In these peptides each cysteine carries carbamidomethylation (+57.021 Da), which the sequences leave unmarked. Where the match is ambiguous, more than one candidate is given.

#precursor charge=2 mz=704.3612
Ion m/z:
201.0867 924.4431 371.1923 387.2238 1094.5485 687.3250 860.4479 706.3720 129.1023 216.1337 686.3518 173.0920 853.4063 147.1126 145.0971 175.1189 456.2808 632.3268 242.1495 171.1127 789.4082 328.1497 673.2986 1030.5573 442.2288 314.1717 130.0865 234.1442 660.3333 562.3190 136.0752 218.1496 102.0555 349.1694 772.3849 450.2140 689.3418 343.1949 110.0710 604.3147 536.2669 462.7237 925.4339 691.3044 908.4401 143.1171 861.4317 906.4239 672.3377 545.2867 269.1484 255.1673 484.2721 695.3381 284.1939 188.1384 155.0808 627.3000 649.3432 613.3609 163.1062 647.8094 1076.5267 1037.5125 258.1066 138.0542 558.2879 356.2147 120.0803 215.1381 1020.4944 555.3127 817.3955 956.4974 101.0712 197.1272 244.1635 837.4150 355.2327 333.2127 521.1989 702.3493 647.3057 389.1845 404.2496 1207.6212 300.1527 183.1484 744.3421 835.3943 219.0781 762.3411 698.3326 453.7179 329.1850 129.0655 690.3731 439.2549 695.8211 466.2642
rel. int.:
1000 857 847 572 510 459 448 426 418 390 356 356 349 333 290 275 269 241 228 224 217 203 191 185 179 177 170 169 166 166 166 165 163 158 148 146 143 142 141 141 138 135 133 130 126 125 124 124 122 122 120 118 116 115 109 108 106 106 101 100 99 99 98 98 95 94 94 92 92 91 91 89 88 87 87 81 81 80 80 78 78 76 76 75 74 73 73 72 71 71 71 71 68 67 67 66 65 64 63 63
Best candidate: AEIGIAM(diox)GSGTAVAK
Estimated confidence: 90%
Modified residues: dioxidation on M7
Chemical formula: C58H102N16O22S
Calculated monoisotopic mass: 1406.7075 Da
Precursor mass error: +0.2 ppm
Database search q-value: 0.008
Precursor neutral mass: 1406.708 Da
Residues whose order the peaks leave open: A1-E2, G8-V13
Fragment annotation: {"y1": 147.1126, "y2": 218.1496, "y8": 690.3731, "y9": 853.4063, "y10": 924.4431, "y10^2+": 462.7237, "y12": 1094.5485, "y13": 1207.6212, "y13^2+": 604.3147, "b2": 201.0867, "b3": 314.1717, "b4": 371.1923, "b5": 484.2721, "b6": 555.3127, "y1-H2O": 129.1023, "y1-NH3": 130.0865, "y9-H2O": 835.3943, "y10-H2O": 906.4239, "y10-H2O^2+": 453.7179, "y11-NH3": 1020.4944, "y12-H2O": 1076.5267, "y14-NH3^2+": 660.3333, "b5-H2O": 466.2642, "a2": 173.0920, "a4": 343.1949, "a5": 456.2808, "int(GIA)": 242.1495, "int(IGI)": 284.1939, "int(EIG)": 300.1527, "int(IGIA)": 355.2327, "imm(E)": 102.0555}

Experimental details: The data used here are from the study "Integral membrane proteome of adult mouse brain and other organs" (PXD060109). Species: Mus musculus. Recorded for this sample: genotype: wild type; material: skeletal muscle; extract: integral membrane fraction (carbonate-extracted); time: adult. Cleavage enzyme: trypsin.